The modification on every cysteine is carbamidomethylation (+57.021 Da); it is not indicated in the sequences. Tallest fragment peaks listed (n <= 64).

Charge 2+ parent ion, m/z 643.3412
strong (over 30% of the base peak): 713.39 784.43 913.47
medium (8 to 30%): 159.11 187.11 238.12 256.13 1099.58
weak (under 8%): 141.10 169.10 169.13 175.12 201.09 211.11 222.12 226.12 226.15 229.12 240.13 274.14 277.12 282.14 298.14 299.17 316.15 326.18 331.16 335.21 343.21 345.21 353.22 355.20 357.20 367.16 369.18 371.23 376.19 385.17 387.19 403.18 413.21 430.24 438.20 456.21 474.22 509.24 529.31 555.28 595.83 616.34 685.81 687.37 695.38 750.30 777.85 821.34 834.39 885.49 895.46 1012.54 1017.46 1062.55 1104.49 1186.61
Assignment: VSSVEAPSVSPAR (secure)
Molecular formula: C54H92N16O20 | From protein: Low-density lipoprotein receptor-related protein 12 (Lrp12, Q8BUJ9) | Location: 710-722 | Precursor neutral mass: 1284.668 Da
Peak assignments:
159.11: a2
169.10: b2-18
175.12: y1
187.11: b2
201.09: internal-EA
211.11: internal-VE-18
229.12: internal-VE
256.13: b3-18
274.14: b3
298.14: internal-EAP
316.15: internal-SVE
326.18: y3-17
343.21: y3
355.20: b4-18
357.20: y7^2
385.17: internal-EAPS
387.19: internal-SVEA
403.18: internal-SSVE
413.21: y4-17
430.24: y4
529.31: y5
555.28: b6-18
616.34: y6
695.38: y7-18
713.39: y7
784.43: y8
895.46: y9-18
913.47: y9
1012.54: y10
1099.58: y11
1186.61: y12

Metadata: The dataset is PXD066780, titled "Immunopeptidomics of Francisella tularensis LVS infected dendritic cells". The study identifies MHC class II peptides from Francisella tularensis presented by mouse bone marrow-derived dendritic cells infected with the LVS strain or its dsbA deletion mutant, with lipopolysaccharide-stimulated uninfected cells as controls. It also compares the proteomes of in vitro cultured LVS and LVS dsbA mutant bacteria by label-free quantitation. Enzyme field: none; sample not digested. Analysis was carried out on Q Exactive.